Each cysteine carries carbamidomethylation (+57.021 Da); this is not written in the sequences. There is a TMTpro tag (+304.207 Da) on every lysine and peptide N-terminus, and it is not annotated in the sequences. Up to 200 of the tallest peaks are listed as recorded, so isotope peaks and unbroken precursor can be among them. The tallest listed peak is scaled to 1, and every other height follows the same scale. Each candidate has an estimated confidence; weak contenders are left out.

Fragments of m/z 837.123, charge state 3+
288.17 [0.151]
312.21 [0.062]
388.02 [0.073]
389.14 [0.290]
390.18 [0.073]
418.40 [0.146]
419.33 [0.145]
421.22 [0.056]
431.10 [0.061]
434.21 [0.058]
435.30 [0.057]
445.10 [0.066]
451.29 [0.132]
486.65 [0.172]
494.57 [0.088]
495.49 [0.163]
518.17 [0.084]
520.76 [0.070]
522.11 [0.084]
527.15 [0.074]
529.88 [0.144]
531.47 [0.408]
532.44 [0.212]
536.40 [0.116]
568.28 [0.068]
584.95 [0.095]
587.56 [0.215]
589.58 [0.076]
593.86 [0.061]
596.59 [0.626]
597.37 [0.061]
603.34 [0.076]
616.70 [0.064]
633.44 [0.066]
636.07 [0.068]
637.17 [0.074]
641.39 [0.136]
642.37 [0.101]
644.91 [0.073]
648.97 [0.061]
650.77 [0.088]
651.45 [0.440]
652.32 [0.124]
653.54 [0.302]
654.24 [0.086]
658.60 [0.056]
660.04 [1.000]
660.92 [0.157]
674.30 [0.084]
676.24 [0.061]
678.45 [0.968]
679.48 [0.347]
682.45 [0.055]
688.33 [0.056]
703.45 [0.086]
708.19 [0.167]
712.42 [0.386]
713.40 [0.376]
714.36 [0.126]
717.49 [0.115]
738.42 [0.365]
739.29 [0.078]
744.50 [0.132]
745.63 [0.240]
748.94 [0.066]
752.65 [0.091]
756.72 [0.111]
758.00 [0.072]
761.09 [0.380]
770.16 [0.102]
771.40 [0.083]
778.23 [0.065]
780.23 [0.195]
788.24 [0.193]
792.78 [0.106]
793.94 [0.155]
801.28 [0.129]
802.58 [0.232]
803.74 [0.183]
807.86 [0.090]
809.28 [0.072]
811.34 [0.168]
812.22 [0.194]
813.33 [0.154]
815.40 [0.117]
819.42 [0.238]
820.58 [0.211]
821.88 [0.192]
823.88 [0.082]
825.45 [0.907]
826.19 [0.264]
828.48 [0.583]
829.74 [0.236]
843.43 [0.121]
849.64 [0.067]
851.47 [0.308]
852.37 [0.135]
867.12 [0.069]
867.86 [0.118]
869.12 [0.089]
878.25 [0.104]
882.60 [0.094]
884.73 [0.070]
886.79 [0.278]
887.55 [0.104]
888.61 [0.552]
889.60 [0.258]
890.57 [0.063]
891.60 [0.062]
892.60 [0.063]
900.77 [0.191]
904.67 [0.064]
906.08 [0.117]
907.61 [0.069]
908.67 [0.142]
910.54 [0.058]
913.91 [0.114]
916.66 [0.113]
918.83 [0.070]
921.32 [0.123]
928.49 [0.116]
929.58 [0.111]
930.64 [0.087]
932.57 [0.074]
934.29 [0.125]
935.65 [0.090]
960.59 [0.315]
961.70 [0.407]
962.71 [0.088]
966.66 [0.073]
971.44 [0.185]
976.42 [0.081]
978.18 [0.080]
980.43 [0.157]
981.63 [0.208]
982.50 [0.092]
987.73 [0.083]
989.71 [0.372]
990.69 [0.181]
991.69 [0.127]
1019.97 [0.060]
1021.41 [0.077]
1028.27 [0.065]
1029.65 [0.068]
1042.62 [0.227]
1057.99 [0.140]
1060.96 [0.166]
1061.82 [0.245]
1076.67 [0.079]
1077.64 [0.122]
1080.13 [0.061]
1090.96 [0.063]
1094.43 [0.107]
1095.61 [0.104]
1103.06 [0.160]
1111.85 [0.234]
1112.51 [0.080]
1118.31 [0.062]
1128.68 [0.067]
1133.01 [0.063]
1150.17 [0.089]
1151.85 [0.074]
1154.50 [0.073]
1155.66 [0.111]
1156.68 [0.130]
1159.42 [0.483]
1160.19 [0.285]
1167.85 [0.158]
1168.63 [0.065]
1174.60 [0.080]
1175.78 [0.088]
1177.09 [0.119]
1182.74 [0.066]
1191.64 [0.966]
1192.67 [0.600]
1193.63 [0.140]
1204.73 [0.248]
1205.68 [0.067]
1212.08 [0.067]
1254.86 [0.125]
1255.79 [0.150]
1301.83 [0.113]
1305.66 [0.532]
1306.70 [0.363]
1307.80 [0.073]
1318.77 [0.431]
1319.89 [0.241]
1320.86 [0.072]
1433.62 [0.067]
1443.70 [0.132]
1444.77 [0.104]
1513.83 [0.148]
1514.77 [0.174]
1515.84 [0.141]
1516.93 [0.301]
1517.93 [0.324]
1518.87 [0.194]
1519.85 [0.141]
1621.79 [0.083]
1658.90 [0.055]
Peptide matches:
- LIFPITSQNPNELSDFTLR, probability 99%
Cleavages seen: 15 of 18; Protein match: SH3 domain-binding protein 4 (SH3BP4, Q9P0V3); Location: 572-590; Measured neutral mass: 2508.347 Da
Matched peaks: 288.17 [y2], 536.40 [y4], 651.45 [y5], 738.42 [y6], 851.47 [y7], 980.43 [y8], 1191.64 [y10], 596.59 [y10(2+)], 1305.66 [y11], 653.54 [y11(2+)], 717.49 [y12(2+)], 761.09 [y13(2+)], 1621.79 [y14], 811.34 [y14(2+)], 867.86 [y15(2+)], 916.66 [y16(2+)], 418.40 [b1], 531.47 [b2], 678.45 [b3], 888.61 [b5], 989.71 [b6], 1076.67 [b7], 1204.73 [b8], 1318.77 [b9], 660.04 [b9(2+)], 1658.90 [b12], 886.79 [b13(2+)], 987.73 [b15(2+)], 1111.85 [b17(2+)], 633.44 [y5-H2O], 1174.60 [y10-NH3], 1159.42 [b18-H2O(2+)], 961.70 [a6], 652.32 [y5 13C], 679.48 [b3 13C], 739.29 [y6 13C], 852.37 [y7 13C], 889.60 [b5 13C], 990.69 [b6 13C], 1192.67 [y10 13C], 1205.68 [b8 13C], 1306.70 [y11 13C], 1319.89 [b9 13C]

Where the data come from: Sample origin: Homo sapiens. Proximity labeling screen to identify signaling partners of the G protein alpha subunit Galphaq in HEK293A cells using TurboID fused to wild-type or constitutively active (Q209L) Galphaq, with a plasma membrane-targeted TurboID-CaaX as a non-specific control, each in triplicate. Biotinylated proteins were captured by streptavidin and quantified by TMT10plex multiplexed LC-MS/MS. Recorded for this sample: strain: HEK293A; material: cells; extract: streptavidin pulldown of biotinylated proteins; multiplexed conditions: Galphaq(Q209L)-TurboID, Galphaq(wild type)-TurboID, TurboID-CaaX control. Enzyme: trypsin. Setup: Orbitrap Fusion, CID. Expect fragment mass errors of up to 0.5 m/z.